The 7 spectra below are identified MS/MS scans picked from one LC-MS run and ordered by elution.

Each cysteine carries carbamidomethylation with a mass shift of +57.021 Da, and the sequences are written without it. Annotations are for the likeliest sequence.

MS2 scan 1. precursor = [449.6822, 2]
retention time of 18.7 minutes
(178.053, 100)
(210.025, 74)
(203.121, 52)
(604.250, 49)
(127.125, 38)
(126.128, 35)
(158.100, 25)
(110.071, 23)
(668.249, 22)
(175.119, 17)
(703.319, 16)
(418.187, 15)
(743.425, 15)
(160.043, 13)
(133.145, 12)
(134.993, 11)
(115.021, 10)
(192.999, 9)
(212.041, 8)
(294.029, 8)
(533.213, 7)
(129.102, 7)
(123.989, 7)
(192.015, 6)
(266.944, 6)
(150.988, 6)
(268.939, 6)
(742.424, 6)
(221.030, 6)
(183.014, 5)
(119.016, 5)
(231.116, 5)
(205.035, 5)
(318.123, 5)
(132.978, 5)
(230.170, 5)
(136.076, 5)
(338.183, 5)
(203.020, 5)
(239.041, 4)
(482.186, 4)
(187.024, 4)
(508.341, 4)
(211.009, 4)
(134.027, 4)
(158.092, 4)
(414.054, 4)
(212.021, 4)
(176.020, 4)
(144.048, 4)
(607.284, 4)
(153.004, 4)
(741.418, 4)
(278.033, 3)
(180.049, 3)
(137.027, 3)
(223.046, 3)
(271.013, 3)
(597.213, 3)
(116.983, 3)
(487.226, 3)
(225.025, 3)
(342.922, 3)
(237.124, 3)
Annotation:
- y1 +R, 175.119
- y3 +M(ox)C, 482.186
- y4 +D, 597.213
- y5 +A, 668.249
- b2 +MV, 231.116
- y1-NH3, 158.092
- y2-NH3, 318.123
- y3-CH4SO, 418.187
- y4-CH4SO, 533.213
- y5-CH4SO, 604.250
- y6-CH4SO, 703.319
- a2, 203.121
Best match: MVADM(ox)CR
Reliability: 0.90
Theoretical neutral mass: 897.3507 Da
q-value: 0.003

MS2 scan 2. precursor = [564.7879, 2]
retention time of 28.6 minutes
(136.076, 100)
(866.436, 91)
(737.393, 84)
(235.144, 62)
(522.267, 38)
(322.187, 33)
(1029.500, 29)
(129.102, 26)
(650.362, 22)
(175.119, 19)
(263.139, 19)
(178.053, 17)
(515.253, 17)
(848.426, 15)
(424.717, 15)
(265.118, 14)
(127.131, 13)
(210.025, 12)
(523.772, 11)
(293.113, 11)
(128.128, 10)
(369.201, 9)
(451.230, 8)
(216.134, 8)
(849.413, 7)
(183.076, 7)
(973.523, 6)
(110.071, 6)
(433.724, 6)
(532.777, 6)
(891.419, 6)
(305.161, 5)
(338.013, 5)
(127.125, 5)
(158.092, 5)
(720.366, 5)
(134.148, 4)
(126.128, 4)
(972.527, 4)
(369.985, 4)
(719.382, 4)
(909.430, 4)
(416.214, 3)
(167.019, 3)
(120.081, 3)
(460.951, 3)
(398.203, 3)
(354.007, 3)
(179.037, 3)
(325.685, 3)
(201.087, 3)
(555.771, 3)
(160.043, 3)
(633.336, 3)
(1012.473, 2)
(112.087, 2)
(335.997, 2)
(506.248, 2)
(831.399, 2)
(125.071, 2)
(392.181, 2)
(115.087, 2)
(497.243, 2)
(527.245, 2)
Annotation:
- y1 +R, 175.119
- y2 +F, 322.187
- y3 +E, 451.230
- y4 +A, 522.267
- y5 +K, 650.362
- y5++, 325.685
- y6 +S, 737.393
- y6++, 369.201
- y7 +E, 866.436
- y7++, 433.724
- y8 +Y, 1029.500
- y8++, 515.253
- b2 +VY, 263.139
- b3 +E, 392.181
- y1-NH3, 158.092
- y2-NH3, 305.161
- y5-NH3, 633.336
- y6-H2O, 719.382
- y6-NH3, 720.366
- y7-H2O, 848.426
- y7-NH3, 849.413
- y7-H2O++, 424.717
- y8-NH3, 1012.473
- y8-H2O++, 506.248
- a2, 235.144
- int(AE-H2O), 183.076
- int(AE), 201.087
- int(SK), 216.134
- int(YE-CO), 265.118
- int(YE), 293.113
- int(ESKA), 416.214
- R-NH3 immonium, 112.087
- F immonium, 120.081
- Y immonium, 136.076
Best match: VYESKAEFR
Reliability: 0.99
Theoretical neutral mass: 1127.5611 Da
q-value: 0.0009

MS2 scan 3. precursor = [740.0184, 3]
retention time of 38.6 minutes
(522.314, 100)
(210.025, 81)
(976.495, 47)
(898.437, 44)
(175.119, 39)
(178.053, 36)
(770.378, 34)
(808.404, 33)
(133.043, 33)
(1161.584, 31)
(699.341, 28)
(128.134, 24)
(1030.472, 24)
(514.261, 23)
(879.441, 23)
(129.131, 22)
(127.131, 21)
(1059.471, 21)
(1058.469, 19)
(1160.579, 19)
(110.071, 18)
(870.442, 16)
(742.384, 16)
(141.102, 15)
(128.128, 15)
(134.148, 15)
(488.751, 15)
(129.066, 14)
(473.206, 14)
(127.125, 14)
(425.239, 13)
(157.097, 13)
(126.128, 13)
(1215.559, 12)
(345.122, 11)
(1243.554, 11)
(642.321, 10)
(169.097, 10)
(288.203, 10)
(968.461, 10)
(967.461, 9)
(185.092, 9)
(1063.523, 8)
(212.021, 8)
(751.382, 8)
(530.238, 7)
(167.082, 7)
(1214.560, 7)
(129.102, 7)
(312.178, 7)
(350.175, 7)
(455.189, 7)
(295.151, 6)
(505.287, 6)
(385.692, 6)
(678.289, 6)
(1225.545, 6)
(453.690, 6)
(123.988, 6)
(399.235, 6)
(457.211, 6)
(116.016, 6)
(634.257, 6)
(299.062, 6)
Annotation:
- y1 +R, 175.119
- y2 +H, 312.178
- y4 +PL, 522.314
- y7 +GGD, 751.382
- y8 +G, 808.404
- y9 +A, 879.441
- y10 +P, 976.495
- y10++, 488.751
- y11 +S, 1063.523
- y12 +P, 1160.579
- b3 +RLE, 399.235
- b4 +D, 514.261
- b5 +Q, 642.321
- b6 +G, 699.341
- b6++, 350.175
- b7 +A, 770.378
- b7++, 385.692
- b8 +Q, 898.437
- b9 +C, 1058.469
- y2-NH3, 295.151
- y4-NH3, 505.287
- a7, 742.384
- a8, 870.442
- a9, 1030.472
- int(GA), 129.066
- int(PA-CO), 141.102
- int(PS-CO), 157.097
- int(PS-H2O), 167.082
- int(PA), 169.097
- int(PS), 185.092
- int(CPS), 345.122
- int(PAGGGD), 455.189
- H immonium, 110.071
- C(cam) immonium, 133.043
- b9 isotope, 1059.471
Best match: RLEDQGAQCPSPAGGGDPLHR
Reliability: 0.99
Theoretical neutral mass: 2217.0345 Da
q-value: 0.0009

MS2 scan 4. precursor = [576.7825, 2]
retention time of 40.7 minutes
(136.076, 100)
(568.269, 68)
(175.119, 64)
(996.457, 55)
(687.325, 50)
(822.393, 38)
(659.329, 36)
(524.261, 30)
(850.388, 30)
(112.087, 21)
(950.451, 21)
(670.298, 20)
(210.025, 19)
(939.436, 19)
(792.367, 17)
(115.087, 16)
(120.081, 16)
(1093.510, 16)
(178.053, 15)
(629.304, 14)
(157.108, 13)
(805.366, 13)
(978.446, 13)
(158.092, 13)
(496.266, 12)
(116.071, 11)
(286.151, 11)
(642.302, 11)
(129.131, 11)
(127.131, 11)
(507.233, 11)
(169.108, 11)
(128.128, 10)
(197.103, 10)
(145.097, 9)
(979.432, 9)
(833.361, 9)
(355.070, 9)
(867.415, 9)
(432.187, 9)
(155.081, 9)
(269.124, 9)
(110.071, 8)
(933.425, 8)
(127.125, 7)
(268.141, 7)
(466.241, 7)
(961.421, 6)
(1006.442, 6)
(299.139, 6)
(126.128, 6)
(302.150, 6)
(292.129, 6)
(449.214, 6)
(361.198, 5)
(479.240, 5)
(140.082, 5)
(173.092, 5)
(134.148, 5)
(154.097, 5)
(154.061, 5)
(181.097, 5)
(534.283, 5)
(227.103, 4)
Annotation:
- y1 +R, 175.119
- y3 +YQ, 466.241
- y4 +Y, 629.304
- y5 +Y, 792.367
- y6 +F, 939.436
- y7 +G, 996.457
- b3 +RGF, 361.198
- b4 +Y, 524.261
- b5 +Y, 687.325
- b6 +Y, 850.388
- b7 +Q, 978.446
- y1-H2O, 157.108
- y1-NH3, 158.092
- y2-NH3, 286.151
- y3-NH3, 449.214
- y7-NH3, 979.432
- b2-NH3, 197.103
- b4-NH3, 507.233
- b5-NH3, 670.298
- b6-NH3, 833.361
- b7-NH3, 961.421
- a4, 496.266
- a5, 659.329
- a6, 822.393
- a7, 950.451
- parent-NH3++, 568.269
- int(YQ), 292.129
- R-NH3 immonium, 112.087
- F immonium, 120.081
- Y immonium, 136.076
Best match: RGFYYYQR
Reliability: 0.99
Theoretical neutral mass: 1151.5512 Da
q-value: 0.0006

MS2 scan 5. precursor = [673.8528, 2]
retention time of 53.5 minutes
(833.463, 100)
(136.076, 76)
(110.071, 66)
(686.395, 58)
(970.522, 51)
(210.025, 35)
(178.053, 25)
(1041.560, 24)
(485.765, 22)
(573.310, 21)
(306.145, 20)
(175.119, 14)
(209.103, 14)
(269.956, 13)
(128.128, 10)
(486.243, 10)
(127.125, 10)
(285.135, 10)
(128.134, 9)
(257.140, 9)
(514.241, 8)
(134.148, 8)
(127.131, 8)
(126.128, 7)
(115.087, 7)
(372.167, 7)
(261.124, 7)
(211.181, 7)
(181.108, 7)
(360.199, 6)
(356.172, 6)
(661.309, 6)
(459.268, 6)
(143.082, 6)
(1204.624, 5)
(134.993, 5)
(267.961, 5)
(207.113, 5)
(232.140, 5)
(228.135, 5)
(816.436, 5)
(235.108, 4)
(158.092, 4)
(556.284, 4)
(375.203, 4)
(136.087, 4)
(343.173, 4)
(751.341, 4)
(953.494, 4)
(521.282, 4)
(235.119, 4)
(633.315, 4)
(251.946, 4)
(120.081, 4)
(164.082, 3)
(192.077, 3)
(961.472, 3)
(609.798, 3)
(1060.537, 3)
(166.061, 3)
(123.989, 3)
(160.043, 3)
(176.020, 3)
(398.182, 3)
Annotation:
- y1 +R, 175.119
- y2 +G, 232.140
- y3 +Q, 360.199
- y4 +V, 459.268
- y5 +N, 573.310
- y6 +L, 686.395
- y7 +F, 833.463
- y8 +H, 970.522
- y8++, 485.765
- y9 +A, 1041.560
- y9++, 521.282
- y10 +Y, 1204.624
- b2 +AA, 143.082
- b3 +Y, 306.145
- b5 +AH, 514.241
- b6 +F, 661.309
- y1-NH3, 158.092
- y3-NH3, 343.173
- y5-NH3, 556.284
- y7-NH3, 816.436
- y8-NH3, 953.494
- a2, 115.087
- a5, 486.243
- a6, 633.315
- int(AH-CO), 181.108
- int(AY-CO), 207.113
- int(AH), 209.103
- int(LN), 228.135
- int(AY), 235.108
- int(HF-CO), 257.140
- int(HF), 285.135
- int(AHF), 356.172
- int(YAH), 372.167
- int(FLN), 375.203
- H immonium, 110.071
- F immonium, 120.081
- Y immonium, 136.076
Best match: AAYAHFLNVQGR
Reliability: 0.99
Theoretical neutral mass: 1345.6891 Da
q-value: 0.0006

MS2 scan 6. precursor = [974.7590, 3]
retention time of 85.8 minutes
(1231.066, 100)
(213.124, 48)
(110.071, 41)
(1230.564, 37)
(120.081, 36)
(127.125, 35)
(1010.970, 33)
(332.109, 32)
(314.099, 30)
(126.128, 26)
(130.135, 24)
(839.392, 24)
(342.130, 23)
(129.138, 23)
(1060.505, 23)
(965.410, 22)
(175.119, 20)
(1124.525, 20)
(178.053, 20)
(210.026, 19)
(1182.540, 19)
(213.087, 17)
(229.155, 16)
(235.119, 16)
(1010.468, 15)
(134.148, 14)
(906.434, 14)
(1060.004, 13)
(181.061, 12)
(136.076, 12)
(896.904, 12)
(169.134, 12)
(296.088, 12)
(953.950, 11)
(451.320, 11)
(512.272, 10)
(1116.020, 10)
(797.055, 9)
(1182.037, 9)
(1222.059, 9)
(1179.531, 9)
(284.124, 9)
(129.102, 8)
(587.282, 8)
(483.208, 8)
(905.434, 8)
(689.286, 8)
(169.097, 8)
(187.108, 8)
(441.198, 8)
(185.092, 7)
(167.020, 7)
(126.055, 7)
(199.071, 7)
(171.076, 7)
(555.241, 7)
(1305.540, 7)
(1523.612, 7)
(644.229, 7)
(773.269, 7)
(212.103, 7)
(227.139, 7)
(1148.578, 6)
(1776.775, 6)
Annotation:
- y1 +R, 175.119
- y7, 965.410
- y7++, 483.208
- y13++, 839.392
- y14++ +D, 896.904
- y16++ +NI, 1010.468
- y17++ +V, 1060.004
- y18++ +E, 1124.525
- y19++ +D, 1182.037
- y20++ +P, 1230.564
- b3 +ESD, 332.109
- y10-NH3, 1305.540
- y18-NH3++, 1116.020
- y20-NH3++, 1222.059
- b2-H2O, 199.071
- b3-H2O, 314.099
- int(PDE), 342.130
- int(PDEV), 441.198
- int(PDEVN), 555.241
- y16++ isotope, 1010.970
- y17++ isotope, 1060.505
- y19++ isotope, 1182.540
- y20++ isotope, 1231.066
Best match: ESDMPDEVNIDELLELDSEEERCR
Reliability: 0.90
Theoretical neutral mass: 2921.2543 Da
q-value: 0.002

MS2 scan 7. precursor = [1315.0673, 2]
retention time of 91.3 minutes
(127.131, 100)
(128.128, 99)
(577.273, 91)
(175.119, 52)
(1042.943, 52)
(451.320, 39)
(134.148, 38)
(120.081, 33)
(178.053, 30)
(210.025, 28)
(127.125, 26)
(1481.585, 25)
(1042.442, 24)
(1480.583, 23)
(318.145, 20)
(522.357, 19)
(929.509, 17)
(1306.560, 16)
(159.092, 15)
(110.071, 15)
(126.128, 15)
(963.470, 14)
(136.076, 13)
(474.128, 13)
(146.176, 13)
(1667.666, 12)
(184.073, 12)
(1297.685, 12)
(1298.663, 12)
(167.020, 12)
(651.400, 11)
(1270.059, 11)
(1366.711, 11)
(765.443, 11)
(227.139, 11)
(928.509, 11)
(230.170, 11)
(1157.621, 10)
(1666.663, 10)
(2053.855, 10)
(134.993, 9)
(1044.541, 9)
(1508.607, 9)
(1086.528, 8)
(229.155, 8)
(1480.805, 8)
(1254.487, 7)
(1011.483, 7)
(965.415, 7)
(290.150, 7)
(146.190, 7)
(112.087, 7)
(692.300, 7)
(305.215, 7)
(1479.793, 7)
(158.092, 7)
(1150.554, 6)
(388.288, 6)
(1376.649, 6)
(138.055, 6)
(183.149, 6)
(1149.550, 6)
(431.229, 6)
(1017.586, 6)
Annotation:
- y1 +R, 175.119
- y4 +WSE, 577.273
- y5 +D, 692.300
- y7 +CI, 965.415
- y9 +CE, 1254.487
- y11 +PE, 1480.583
- y12 +W, 1666.663
- y15++ +NFR, 1042.442
- b3 +(ac)-AGF, 318.145
- b4 +L, 431.229
- b8, 963.470
- b9 +W, 1149.550
- y1-NH3, 158.092
- a3, 290.150
- parent-NH3++, 1306.560
- R-NH3 immonium, 112.087
- F immonium, 120.081
- W immonium, 159.092
- y15++ isotope, 1042.943
- b9 isotope, 1150.554
- y11 isotope, 1481.585
- y12 isotope, 1667.666
Best match: (ac)-AGFLDNFRWPECECIDWSER
Reliability: 0.99
Theoretical neutral mass: 2628.1162 Da
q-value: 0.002

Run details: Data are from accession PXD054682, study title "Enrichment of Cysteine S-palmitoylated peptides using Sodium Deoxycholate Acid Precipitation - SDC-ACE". Species in the dataset: Acyrthosiphon pisum and Mus musculus. Sample details: material: tissue membrane protein fraction (pooled TMT mix of six tissues); tmt channels: kidney, heart, brain, liver, brown adipose tissue, white adipose tissue (2 replicates each), tissue mixture; extract: SDC-ACE enriched de-palmitoylated peptides; method: TMTpro labelling, high pH RP fractionation, Orbitrap Exploris 480, HCD; fraction: high pH fraction 01. The protease here was trypsin. The technique used to fragment the peptides was HCD.